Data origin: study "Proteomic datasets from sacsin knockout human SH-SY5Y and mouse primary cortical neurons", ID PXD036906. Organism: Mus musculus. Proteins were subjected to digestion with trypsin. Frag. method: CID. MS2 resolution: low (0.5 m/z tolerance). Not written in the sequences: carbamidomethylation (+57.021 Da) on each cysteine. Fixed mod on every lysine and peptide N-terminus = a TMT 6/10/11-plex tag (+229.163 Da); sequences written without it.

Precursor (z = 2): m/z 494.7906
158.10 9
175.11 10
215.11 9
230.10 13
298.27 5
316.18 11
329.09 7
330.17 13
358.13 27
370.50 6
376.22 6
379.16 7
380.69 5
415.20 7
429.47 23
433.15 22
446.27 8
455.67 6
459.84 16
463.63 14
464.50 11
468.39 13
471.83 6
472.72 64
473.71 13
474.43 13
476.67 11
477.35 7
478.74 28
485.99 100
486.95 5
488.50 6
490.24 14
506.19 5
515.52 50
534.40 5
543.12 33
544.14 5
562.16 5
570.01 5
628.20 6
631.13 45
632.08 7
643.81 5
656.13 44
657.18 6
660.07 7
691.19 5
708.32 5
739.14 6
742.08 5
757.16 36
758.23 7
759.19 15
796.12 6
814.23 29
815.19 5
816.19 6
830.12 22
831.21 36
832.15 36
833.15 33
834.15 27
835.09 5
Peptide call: QGQLTGR
Conf.: 95%
Modified residues: only the fixed ones | Formula: C38[13C]4H74N13[15N]O13 | Calculated mass: 987.5664 Da | Protein: Short transient receptor potential channel 4-associated protein (Trpc4ap, Q9JLV2) | Position in protein: 43-49 | Protein's organism: Mus musculus | Precursor neutral mass: 987.567 Da | Order not fixed by the main ion series: none
Matched peaks:
158.10 9 "none"
175.11 10 "none"
215.11 9 "none"
230.10 13 "none"
298.27 5 "none"
316.18 11 "y6++"
329.09 7 "none"
330.17 13 "a1+"
358.13 27 "b1+"
370.50 6 "none"
376.22 6 "none"
379.16 7 "none"
380.69 5 "none"
415.20 7 "b2+"
429.47 23 "none"
433.15 22 "none"
446.27 8 "none"
455.67 6 "none"
459.84 16 "none"
463.63 14 "none"
464.50 11 "none"
468.39 13 "none"
471.83 6 "none"
472.72 64 "none"
473.71 13 "none"
474.43 13 "none"
476.67 11 "none"
477.35 7 "none"
478.74 28 "none"
485.99 100 "parent-H2O++"
486.95 5 "none"
488.50 6 "none"
490.24 14 "none"
506.19 5 "none"
515.52 50 "none"
534.40 5 "none"
543.12 33 "b3+"
544.14 5 "b3+ isotope"
562.16 5 "none"
570.01 5 "none"
628.20 6 "a4+"
631.13 45 "y6+"
632.08 7 "y6+ isotope"
643.81 5 "none"
656.13 44 "b4+"
657.18 6 "b4+ isotope"
660.07 7 "none"
691.19 5 "none"
708.32 5 "none"
739.14 6 "b5-H2O+"
742.08 5 "none"
757.16 36 "b5+"
758.23 7 "b5+ isotope"
759.19 15 "none"
796.12 6 "none"
814.23 29 "b6+"
815.19 5 "b6+ isotope"
816.19 6 "none"
830.12 22 "none"
831.21 36 "none"
832.15 36 "none"
833.15 33 "none"
834.15 27 "none"
835.09 5 "none"